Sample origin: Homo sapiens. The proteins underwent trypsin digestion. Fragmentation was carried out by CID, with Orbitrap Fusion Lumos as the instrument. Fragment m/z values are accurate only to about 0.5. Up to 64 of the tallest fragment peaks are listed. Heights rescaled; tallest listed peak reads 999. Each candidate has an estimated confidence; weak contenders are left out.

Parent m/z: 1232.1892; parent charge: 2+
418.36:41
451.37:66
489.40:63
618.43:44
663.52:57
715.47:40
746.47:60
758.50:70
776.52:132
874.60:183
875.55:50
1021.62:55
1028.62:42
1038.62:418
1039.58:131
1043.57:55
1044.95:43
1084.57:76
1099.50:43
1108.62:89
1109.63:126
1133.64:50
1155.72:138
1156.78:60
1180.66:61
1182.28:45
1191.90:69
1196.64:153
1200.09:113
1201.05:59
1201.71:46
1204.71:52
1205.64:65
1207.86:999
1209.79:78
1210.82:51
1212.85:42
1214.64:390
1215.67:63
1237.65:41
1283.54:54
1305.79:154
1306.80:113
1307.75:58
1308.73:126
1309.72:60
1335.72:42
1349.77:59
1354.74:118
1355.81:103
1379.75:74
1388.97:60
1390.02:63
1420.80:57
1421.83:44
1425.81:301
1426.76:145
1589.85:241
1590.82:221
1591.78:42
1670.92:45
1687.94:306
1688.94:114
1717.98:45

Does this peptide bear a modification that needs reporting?
Yes. Mods: a TMTpro tag on the N-terminus.

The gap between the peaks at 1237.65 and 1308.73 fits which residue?
The separation is 71.08, consistent with alanine (A) at residue mass 71.04.

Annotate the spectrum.
- y5, 715.47
- y8, 1038.62
- y9, 1109.63
- y10, 1180.66
- y11, 1237.65
- y12, 1308.73
- y13, 1379.75
- y15, 1589.85
- y16, 1717.98
- b2, 489.40
- b3, 618.43
- b4, 746.47
- b5, 874.60
- b7, 1084.57
- b8, 1155.72
- b11, 1354.74
- b12, 1425.81
- y8-NH3, 1021.62
- b9-NH3, 1209.79
- b5 iso1, 875.55
- y8 iso1, 1039.58
- b8 iso1, 1156.78
- b9-NH3 iso1, 1210.82
- y12 iso1, 1309.72
- b11 iso1, 1355.81
- b12 iso1, 1426.76
- y15 iso1, 1590.82

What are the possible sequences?
[+304.2071]-ALEQQPLAAGAAPPELQWLR - almost certain

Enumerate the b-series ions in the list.
b2, b3, b4, b5, b7, b8, b11 and b12.